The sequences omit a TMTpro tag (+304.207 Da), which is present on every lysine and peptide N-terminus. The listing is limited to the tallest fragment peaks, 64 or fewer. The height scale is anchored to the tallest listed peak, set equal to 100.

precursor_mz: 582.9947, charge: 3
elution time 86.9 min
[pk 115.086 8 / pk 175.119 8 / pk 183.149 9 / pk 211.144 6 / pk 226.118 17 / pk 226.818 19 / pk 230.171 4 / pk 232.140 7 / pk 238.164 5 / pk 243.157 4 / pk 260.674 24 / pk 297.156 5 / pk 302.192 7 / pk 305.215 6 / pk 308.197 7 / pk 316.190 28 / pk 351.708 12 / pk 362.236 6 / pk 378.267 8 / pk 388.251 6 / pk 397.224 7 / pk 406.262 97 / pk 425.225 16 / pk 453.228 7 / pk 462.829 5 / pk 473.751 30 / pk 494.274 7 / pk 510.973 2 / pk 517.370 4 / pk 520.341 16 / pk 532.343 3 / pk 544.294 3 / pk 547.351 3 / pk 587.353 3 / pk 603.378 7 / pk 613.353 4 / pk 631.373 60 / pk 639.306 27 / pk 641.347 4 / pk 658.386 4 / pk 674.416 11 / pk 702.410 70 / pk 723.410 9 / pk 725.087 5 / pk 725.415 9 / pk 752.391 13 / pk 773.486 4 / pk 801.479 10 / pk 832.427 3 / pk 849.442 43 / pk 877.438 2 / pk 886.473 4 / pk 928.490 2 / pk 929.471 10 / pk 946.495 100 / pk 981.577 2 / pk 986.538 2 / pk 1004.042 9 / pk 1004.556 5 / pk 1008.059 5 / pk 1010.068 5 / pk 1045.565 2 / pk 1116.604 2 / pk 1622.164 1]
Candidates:
1. TPQAVPPIWFMR, 99%
Formula: C77[13C]7H128N18[15N]2O18S; Precursor error: +0.6 ppm; Matched intensity: 71%; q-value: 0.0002; Protein: uroporphyrinogen decarboxylase (hemE, Q6MHT6); Protein positions: 12-23; Protein's organism: Bdellovibrio bacteriovorus; Measured neutral mass: 1745.962 Da
Peak annotations: 175.119 is y1, 183.149 is int. PI-CO, 211.144 is int. PI, 226.118 is int. PQ, 297.156 is int. PQA, 305.215 is intact tag, 308.197 is int. PPI, 378.267 is a1, 397.224 is int. PIW, 406.262 is b1, 425.225 is y6 2+, 453.228 is y3, 473.751 is y7 2+, 494.274 is int. PPIW, 544.294 is int. PIWF, 603.378 is a3, 631.373 is b3, 639.306 is y4, 641.347 is int. PPIWF, 674.416 is a4, 702.410 is b4, 752.391 is y5, 773.486 is a5, 801.479 is b5, 849.442 is y6, 929.471 is y7-NH3, 946.495 is y7, 1045.565 is y8, 1116.604 is y9

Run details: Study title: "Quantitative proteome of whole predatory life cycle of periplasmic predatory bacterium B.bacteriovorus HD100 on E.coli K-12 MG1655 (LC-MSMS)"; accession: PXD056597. In terms of species, the sample is from Bdellovibrio bacteriovorus HD100. Sample conditions: strain: HD100 and K-12 MG1655; material: cell pellet; genotype: wild type; medium: Ca/HEPES buffer. Digestion enzyme: trypsin. Instrument = Orbitrap Fusion Lumos.